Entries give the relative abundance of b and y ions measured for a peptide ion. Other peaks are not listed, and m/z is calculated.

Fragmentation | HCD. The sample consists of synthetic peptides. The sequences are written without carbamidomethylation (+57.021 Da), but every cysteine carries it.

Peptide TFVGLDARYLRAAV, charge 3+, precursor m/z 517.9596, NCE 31
249.123 20 b(2)
348.192 1 b(3)
416.262 1 y(4)
460.277 23 y(8)^2
517.791 7 y(9)^2
518.297 6 b(5)
574.333 3 y(10)^2
602.844 57 y(11)^2
652.378 100 y(12)^2
692.409 1 y(6)
725.912 6 y(13)^2

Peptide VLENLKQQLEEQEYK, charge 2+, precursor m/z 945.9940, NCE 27
147.113 21 y(1)
213.160 44 b(2)
310.176 37 y(2)
342.202 71 b(3)
439.219 28 y(3)
567.277 20 y(4)
696.320 41 y(5)
697.424 56 b(6)
775.396 70 y(12)^2
825.362 71 y(6)
839.918 48 y(13)^2
896.460 19 y(14)^2
938.447 64 y(7)
953.541 21 b(8)
1194.564 100 y(9)

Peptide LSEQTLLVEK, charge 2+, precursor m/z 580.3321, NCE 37
147.113 64 y(1)
201.123 65 b(2)
276.155 86 y(2)
330.166 15 b(3)
375.224 100 y(3)
458.225 3 b(4)
488.308 88 y(4)
559.272 26 b(5)
601.392 50 y(5)
672.356 19 b(6)
702.440 74 y(6)
830.498 39 y(7)
959.541 32 y(8)
1046.573 61 y(9)

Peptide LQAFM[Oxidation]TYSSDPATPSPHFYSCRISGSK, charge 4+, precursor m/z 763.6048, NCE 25
242.150 23 b(2)
313.187 8 b(3)
541.596 15 y(14)^3
575.279 15 y(15)^3
607.291 8 b(5)
631.309 46 y(17)^3
708.339 15 b(6)
719.848 15 y(12)^2
811.891 100 y(14)^2
862.415 46 y(15)^2
871.402 15 b(7)
897.933 15 y(16)^2
946.460 100 y(17)^2
1047.489 8 y(19)^2
1091.005 15 y(20)^2
1160.493 15 b(10)